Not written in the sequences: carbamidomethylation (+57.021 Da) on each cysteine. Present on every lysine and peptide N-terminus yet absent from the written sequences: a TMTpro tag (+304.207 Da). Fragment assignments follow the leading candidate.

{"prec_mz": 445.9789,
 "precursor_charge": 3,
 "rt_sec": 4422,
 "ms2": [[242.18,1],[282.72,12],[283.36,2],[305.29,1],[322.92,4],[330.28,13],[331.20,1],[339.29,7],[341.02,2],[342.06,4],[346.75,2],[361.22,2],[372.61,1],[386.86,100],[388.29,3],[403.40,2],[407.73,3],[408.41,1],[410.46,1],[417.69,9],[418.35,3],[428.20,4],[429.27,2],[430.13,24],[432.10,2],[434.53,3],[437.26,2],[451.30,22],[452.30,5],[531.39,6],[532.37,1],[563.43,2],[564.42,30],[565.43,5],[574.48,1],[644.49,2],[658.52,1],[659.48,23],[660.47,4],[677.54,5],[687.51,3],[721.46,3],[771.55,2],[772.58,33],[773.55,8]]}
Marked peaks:
386.86: b5(2+)
772.58: b5
564.42: y2
659.48: b4
451.30: y1
330.28: b4(2+)
282.72: y2(2+)
773.55: b5 iso1
339.29: y3(2+)
677.54: y3
565.43: y2 iso1
452.30: y1 iso1
Candidate: VALALLK
Estimated confidence: medium, 70%
Also possible: VALAILK - very low, 15%; something unlisted - very low, 15%

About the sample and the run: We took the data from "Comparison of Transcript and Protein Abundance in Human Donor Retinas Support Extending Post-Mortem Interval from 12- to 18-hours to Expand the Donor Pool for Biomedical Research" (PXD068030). The sample material stems from Homo sapiens. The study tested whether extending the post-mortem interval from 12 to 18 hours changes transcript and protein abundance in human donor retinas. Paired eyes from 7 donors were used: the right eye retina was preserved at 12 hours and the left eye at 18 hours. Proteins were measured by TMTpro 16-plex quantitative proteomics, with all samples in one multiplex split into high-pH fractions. Retina punches were lysed in SDS/TEAB by bead beating and sonication, then S-Trap trypsin digested and TMTpro 16-plex labelled. The mixture was split into 20 online high-pH fractions, then run on low-pH 140-min RP LC on an Orbitrap Eclipse with SPS-MS3. The digestion used trypsin. The mass spectrometer used was Orbitrap Eclipse, with CID as the fragmentation method. MS2 resolution: low (0.5 m/z tolerance).